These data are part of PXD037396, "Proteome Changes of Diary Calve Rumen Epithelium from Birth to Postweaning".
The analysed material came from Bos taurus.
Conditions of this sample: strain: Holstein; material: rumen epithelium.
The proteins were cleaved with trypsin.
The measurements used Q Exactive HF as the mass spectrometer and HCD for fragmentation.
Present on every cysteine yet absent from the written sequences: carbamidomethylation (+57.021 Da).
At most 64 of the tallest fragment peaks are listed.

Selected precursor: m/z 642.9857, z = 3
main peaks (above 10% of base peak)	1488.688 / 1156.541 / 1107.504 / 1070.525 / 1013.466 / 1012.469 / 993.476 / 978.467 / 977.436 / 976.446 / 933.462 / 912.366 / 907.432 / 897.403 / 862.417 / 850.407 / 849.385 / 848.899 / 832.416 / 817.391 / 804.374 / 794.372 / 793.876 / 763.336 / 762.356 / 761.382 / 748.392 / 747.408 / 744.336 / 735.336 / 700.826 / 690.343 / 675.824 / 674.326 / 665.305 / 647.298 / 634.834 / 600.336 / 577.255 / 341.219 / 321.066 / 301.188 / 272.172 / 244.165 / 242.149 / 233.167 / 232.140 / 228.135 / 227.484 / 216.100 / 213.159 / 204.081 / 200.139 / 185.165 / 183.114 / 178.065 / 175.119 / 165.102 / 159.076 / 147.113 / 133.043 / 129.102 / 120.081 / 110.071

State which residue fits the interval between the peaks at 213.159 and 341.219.
The gap is 128.060, which matches glutamine (Q), residue mass 128.059.

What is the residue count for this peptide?
19 residues.

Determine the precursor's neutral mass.
Taking the proton mass 1.00728 off the m/z and then multiplying by 3 gives 1925.935 Da.

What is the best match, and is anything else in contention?
VIQVSAGDSHTAALTEDGR - firm, 99%

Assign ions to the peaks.
* 110.071 = immonium H
* 175.119 = y1
* 185.165 = a2
* 213.159 = b2
* 232.140 = y2
* 341.219 = b3
* 577.255 = y5
* 665.305 = y13²⁺
* 690.343 = y6
* 700.826 = y14²⁺
* 735.336 = y15-H2O²⁺
* 744.336 = y15²⁺
* 761.382 = y7
* 793.876 = y16²⁺
* 794.372 = y16²⁺+i
* 832.416 = y8
* 848.899 = y17-H2O²⁺
* 849.385 = y17-NH3²⁺
* 933.462 = y9
* 1070.525 = y10
Apparently also in the isolation window: CCAADDKEACFAVEGPK, charge 3, m/z 643.27; its peaks: y1 147.113, y2 244.165, y3 301.188, b2 321.066, y6 600.336, y7 747.408, y8 907.432, y9 978.467